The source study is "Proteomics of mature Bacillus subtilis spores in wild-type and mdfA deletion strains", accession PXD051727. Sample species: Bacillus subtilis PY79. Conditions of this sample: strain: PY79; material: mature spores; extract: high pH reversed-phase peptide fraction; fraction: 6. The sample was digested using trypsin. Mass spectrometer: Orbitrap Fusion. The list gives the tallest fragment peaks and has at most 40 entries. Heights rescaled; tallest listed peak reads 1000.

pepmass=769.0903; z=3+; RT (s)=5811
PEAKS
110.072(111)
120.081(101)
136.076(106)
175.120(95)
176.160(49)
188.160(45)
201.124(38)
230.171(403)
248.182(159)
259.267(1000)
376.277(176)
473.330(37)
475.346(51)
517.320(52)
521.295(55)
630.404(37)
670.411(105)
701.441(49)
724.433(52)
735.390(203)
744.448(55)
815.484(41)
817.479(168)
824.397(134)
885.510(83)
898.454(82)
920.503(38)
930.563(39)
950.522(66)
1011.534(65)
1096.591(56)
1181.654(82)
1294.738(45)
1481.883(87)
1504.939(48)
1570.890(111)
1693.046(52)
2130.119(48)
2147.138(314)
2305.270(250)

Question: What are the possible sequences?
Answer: [+229.1629]-YGAVDYLIK[+229.1629]PFEFER
Match confidence: 99%

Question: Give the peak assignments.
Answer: y1 +R = 175.120, y6 = 824.397, y7 +K[+229.1629] = 1181.654, y8 +I = 1294.738, y10 +YL = 1570.890, b3 +[+229.1629]-YGA = 521.295, b5 +VD = 735.390, b6 +Y = 898.454, b7 +L = 1011.534, b9 +IK[+229.1629] = 1481.883, parent = 2305.270, imm(F) = 120.081, imm(Y) = 136.076, whole tag = 230.171
Likely also present: [+229.1629]-VTSLNASVAAGLLM[+15.9949]YEVYR, charge 3, m/z 768.08; its peaks: b3 = 517.320, b4 = 630.404, b5 = 744.448, b6 = 815.484